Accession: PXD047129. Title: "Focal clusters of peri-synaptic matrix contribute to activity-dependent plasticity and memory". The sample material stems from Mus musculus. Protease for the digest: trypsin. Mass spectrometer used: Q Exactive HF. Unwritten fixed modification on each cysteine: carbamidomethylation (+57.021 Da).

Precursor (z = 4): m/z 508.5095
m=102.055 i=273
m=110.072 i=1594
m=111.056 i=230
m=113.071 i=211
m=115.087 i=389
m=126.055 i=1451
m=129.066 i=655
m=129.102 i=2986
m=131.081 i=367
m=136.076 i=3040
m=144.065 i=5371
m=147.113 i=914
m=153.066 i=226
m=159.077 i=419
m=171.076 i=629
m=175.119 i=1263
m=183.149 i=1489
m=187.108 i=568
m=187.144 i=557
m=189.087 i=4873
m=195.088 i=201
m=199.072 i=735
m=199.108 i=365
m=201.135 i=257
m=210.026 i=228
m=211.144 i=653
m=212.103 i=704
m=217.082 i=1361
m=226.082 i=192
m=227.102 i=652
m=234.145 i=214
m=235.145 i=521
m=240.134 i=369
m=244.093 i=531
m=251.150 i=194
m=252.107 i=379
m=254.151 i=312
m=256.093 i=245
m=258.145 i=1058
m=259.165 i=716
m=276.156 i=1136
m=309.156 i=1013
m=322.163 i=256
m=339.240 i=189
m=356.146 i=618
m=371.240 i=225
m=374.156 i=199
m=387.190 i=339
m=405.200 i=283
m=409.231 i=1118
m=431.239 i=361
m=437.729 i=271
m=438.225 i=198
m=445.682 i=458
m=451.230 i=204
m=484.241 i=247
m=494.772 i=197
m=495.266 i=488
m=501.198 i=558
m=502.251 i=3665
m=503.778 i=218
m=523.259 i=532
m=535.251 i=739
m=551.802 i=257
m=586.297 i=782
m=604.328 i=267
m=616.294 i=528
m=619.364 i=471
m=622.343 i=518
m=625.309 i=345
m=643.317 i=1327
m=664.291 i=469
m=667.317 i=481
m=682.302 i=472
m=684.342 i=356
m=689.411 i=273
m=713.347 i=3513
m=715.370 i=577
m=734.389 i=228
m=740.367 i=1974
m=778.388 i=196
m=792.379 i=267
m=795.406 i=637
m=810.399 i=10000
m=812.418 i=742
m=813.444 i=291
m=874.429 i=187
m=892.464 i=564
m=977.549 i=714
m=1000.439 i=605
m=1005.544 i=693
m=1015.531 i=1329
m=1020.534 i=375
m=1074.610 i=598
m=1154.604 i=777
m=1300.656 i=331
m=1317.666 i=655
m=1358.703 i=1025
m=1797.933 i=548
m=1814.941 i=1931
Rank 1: DTGTLNHGSKPLPPNPEEK
P(correct): 99%
Formula: C87H139N25O31
Calculated monoisotopic mass: 2030.0069 Da
Precursor mass error: +1.0 ppm
Matched intensity: 52%
Cleavages seen: 10 of 18
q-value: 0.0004
Precursor neutral mass: 2030.009 Da
Identified fragments: 810.399 = y7, 189.087 = a2, 502.251 = y4, 713.347 = y6, 129.102 = y1-H2O, 1814.941 = y17, 110.072 = H immonium, 183.149 = int PL-CO, 217.082 = b2, 276.156 = y2, 258.145 = y2-H2O, 309.156 = int PPN, 147.113 = y1, 535.251 = int PPNPE, 199.072 = b2-H2O, 212.103 = int PN, 211.144 = int PL, 227.102 = int PE, 356.146 = int PEE, 715.370 = y13 2+, 616.294 = y5, 664.291 = int PPNPEE, 159.077 = int TG, 252.107 = int NH, 1020.534 = y9, 131.081 = int TG-CO, 199.108 = int PE-CO, 387.190 = y3-H2O, 1300.656 = b13-H2O, 405.200 = y3, 102.055 = E immonium, 484.241 = y4-H2O, 256.093 = b3-H2O, 195.088 = int HG, 339.240 = int KPL